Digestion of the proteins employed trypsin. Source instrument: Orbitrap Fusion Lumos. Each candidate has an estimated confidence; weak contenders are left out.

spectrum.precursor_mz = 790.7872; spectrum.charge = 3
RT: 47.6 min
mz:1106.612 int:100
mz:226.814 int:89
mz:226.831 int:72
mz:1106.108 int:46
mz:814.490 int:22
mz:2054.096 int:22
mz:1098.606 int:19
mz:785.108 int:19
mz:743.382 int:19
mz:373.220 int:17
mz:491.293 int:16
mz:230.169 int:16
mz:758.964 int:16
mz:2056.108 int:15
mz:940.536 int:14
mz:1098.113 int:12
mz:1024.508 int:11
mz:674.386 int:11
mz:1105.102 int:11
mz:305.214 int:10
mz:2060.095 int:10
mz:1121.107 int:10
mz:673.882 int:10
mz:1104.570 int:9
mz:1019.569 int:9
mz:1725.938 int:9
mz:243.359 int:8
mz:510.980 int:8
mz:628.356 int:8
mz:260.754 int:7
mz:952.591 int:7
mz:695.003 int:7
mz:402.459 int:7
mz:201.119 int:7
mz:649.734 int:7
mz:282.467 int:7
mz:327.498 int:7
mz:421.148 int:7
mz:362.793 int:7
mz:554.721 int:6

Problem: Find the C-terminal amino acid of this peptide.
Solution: Residue: arginine (R).

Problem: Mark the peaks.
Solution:
mz,ion
373.220,y3
952.591,y5
814.490,y8++
940.536,y10++
491.293,b1
628.356,b2
743.382,b3
1098.606,b10++
785.108,precursor-NH3+++
305.214,whole tag

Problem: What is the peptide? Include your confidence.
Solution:
1. [TMTpro]-WHDNK[TMTpro]EFK[TMTpro]PTR: 99%

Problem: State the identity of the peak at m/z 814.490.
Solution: m/z 814.490: y8++, the last 8 residues (NKEFKPTR), charge 2+.

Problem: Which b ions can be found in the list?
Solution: b1, b2, b3 and b10.

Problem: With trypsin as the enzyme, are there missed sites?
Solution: 1 in total, after K5.